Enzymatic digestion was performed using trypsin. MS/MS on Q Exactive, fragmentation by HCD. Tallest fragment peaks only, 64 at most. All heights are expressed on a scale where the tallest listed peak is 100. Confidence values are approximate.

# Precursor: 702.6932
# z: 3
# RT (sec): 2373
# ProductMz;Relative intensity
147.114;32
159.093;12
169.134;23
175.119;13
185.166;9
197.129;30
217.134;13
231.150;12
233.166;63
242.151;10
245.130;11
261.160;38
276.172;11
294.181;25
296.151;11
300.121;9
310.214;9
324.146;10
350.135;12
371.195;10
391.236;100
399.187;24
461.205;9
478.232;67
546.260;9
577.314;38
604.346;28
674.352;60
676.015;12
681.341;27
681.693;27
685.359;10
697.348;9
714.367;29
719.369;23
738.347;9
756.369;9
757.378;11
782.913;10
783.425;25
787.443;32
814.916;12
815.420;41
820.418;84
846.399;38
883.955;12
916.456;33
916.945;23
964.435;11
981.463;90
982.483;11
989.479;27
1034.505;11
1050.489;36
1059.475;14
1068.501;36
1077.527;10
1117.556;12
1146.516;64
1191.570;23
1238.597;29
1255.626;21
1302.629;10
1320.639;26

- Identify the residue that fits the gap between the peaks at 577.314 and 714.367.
  Here the gap is 137.053, a match for histidine (H) with its residue mass of 137.059.

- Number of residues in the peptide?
  It contains 17 residues.

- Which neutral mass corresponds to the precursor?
  From (m/z − 1.00728) × 3 we get 2105.058 Da.

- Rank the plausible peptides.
  KFSDPVIQSDM(+15.99)KHWPFK 99%

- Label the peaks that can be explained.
  y1+ +K = 147.11, y2+ +F = 294.18, y3+ +P = 391.24, y4+ +W = 577.31, y5+ +H = 714.37, y9+ = 1191.57, y13++ = 814.92, y16++ +FSD = 989.48, b2+ +KF = 276.17, b4+ +SD = 478.23, b6+ +PV = 674.35, b7+ +I = 787.44, b10+ +QSD = 1117.56, y5-NH3+ = 697.35, y10-CH4SO+ = 1255.63, y12-H2O++ = 757.38, b4-NH3+ = 461.21, b13-H2O++ = 756.37, int(SDP) = 300.12, int(PVI) = 310.21, int(FSD) = 350.14, int(SDPV) = 399.19, immonium W = 159.09

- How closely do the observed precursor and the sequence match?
  We calculate m/z 702.6874, so the error is +8.2 ppm.

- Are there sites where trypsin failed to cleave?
  Number missed: 2, directly after K1 and K12.

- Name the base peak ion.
  The m/z 391.236 peak is y3+, meaning the last 3 residues (PFK), charge 1+.

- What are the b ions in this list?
  b2, b4, b6, b7 and b10.